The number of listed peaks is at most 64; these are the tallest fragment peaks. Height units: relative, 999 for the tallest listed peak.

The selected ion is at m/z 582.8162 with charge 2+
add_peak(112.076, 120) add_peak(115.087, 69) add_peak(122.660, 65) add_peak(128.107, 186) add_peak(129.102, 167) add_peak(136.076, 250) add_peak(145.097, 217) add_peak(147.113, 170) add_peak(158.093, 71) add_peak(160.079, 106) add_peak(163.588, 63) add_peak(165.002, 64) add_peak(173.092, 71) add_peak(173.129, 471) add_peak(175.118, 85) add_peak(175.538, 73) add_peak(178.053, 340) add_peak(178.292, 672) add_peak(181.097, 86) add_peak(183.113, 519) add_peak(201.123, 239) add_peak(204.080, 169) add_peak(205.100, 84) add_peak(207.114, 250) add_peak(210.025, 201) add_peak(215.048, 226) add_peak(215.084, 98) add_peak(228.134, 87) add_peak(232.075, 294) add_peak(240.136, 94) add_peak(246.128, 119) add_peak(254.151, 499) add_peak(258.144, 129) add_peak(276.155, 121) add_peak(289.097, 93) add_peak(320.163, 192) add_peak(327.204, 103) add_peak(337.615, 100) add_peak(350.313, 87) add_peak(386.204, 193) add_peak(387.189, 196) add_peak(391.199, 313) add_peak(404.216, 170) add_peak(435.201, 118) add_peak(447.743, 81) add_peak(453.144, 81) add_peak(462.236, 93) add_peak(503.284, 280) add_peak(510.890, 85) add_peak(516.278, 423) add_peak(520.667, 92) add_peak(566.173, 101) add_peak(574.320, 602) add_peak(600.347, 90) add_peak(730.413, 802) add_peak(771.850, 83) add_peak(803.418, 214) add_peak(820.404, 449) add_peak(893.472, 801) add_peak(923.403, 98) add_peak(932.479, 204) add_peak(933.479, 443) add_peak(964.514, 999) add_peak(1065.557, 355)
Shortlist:
1. VTAYK[+27.9949]AVQEK (prob. 0.90)
Mods: formylation on K5
Calculated monoisotopic mass: 1163.6186 Da
Error: -0.7 ppm
Explained intensity: 56%
Cleavages seen: 9 of 9
Stretches of unproven order: none
Fragment annotation:
add_peak(112.076, 120)(?) add_peak(115.087, 69)(?) add_peak(122.660, 65)(?) add_peak(128.107, 186)(?) add_peak(129.102, 167)(y(1)-H2O) add_peak(136.076, 250)(imm Y) add_peak(145.097, 217)(int TA-CO) add_peak(147.113, 170)(y(1)) add_peak(158.093, 71)(?) add_peak(160.079, 106)(?) add_peak(163.588, 63)(?) add_peak(165.002, 64)(?) add_peak(173.092, 71)(int TA) add_peak(173.129, 471)(a(2)) add_peak(175.118, 85)(?) add_peak(175.538, 73)(?) add_peak(178.053, 340)(?) add_peak(178.292, 672)(?) add_peak(181.097, 86)(?) add_peak(183.113, 519)(b(2)-H2O) add_peak(201.123, 239)(b(2)) add_peak(204.080, 169)(?) add_peak(205.100, 84)(?) add_peak(207.114, 250)(?) add_peak(210.025, 201)(?) add_peak(215.048, 226)(?) add_peak(215.084, 98)(?) add_peak(228.134, 87)(int K[+27.9949]A) add_peak(232.075, 294)(?) add_peak(240.136, 94)(?) add_peak(246.128, 119)(?) add_peak(254.151, 499)(b(3)-H2O) add_peak(258.144, 129)(y(2)-H2O) add_peak(276.155, 121)(y(2)) add_peak(289.097, 93)(?) add_peak(320.163, 192)(int YK[+27.9949]) add_peak(327.204, 103)(int K[+27.9949]AV) add_peak(337.615, 100)(?) add_peak(350.313, 87)(?) add_peak(386.204, 193)(y(3)-H2O) add_peak(387.189, 196)(y(3)-NH3) add_peak(391.199, 313)(int AYK[+27.9949]) add_peak(404.216, 170)(y(3)) add_peak(435.201, 118)(?) add_peak(447.743, 81)(?) add_peak(453.144, 81)(?) add_peak(462.236, 93)(int AYK[+27.9949]A) add_peak(503.284, 280)(y(4)) add_peak(510.890, 85)(?) add_peak(516.278, 423)(?) add_peak(520.667, 92)(?) add_peak(566.173, 101)(?) add_peak(574.320, 602)(y(5)) add_peak(600.347, 90)(?) add_peak(730.413, 802)(y(6)) add_peak(771.850, 83)(?) add_peak(803.418, 214)(?) add_peak(820.404, 449)(?) add_peak(893.472, 801)(y(7)) add_peak(923.403, 98)(?) add_peak(932.479, 204)(?) add_peak(933.479, 443)(?) add_peak(964.514, 999)(y(8)) add_peak(1065.557, 355)(y(9))

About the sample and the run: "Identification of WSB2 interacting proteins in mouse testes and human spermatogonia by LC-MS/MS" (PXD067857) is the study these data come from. The study covers Homo sapiens and Mus musculus. Enzymatic digestion was performed using trypsin. Acquisition was done on Orbitrap Fusion Lumos. Multiply charged fragments may be listed at their singly charged m/z, since the data were charge-deconvoluted.